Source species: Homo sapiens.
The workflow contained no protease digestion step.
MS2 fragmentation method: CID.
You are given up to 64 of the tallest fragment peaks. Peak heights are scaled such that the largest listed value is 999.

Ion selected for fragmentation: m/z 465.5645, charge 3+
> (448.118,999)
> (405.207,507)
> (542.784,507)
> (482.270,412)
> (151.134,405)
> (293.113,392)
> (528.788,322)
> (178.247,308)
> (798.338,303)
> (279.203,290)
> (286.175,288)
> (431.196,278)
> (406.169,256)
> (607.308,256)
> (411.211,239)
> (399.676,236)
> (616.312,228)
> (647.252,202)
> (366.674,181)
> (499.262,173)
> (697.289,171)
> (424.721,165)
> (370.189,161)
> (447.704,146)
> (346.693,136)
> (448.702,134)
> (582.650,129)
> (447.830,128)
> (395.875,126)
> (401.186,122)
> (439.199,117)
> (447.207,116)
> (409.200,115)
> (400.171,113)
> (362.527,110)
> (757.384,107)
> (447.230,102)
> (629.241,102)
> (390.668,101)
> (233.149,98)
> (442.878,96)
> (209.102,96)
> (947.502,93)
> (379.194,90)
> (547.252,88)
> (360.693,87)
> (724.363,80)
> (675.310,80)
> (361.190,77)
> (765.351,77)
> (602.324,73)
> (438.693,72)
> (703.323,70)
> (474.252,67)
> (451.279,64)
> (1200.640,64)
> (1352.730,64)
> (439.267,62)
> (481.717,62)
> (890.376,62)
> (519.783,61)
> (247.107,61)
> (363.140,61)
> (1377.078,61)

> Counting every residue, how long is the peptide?
It contains 11 residues.

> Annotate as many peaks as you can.
  547.252 y4
  675.310 y5 +Q
  482.270 b4
  360.693 b6++ +TH
  424.721 b7++ +Q
  947.502 b8 +V
  474.252 b8++
  542.784 b9++ +H
  607.308 b10++ +E
  293.113 y2-H2O
  448.702 y7-NH3++

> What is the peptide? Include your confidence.
RPVETHQVHEY (confident, 99%)

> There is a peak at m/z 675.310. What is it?
At m/z 675.310: y5, corresponding to the last 5 residues (QVHEY), charge 1+.

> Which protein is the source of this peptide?
Serine/threonine-protein phosphatase 2A 55 kDa regulatory subunit B delta isoform (PPP2R2D, Q66LE6), residues 324 to 334.